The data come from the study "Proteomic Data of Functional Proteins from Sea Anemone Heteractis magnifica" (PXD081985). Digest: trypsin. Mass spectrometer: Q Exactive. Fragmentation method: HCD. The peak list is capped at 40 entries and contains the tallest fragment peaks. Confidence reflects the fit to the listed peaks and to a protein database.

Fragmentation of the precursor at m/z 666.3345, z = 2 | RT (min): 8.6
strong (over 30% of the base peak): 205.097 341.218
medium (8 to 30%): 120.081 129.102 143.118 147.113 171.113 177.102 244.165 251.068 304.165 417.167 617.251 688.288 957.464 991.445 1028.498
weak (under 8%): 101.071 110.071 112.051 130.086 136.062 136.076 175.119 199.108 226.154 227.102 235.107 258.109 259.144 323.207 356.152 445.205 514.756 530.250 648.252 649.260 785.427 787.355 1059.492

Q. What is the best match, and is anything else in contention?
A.
1. GFVAGDSKNDPPK | very strong

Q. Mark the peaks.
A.
147.113  y1 +K
244.165  y2 +P
341.218  y3 +P
957.464  y9
1028.498  y10 +A
514.756  y10²⁺
205.097  b2 +GF
304.165  b3 +V
991.445  b10
129.102  y1-H2O
130.086  y1-NH3
226.154  y2-H2O
323.207  y3-H2O
177.102  a2
143.118  VA-CO internal
171.113  VA internal
445.205  DSKN internal
120.081  immonium F

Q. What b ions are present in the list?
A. b2, b3 and b10.

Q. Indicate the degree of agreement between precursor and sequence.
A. The theoretical m/z is 666.3331, which gives an error of +2.0 ppm.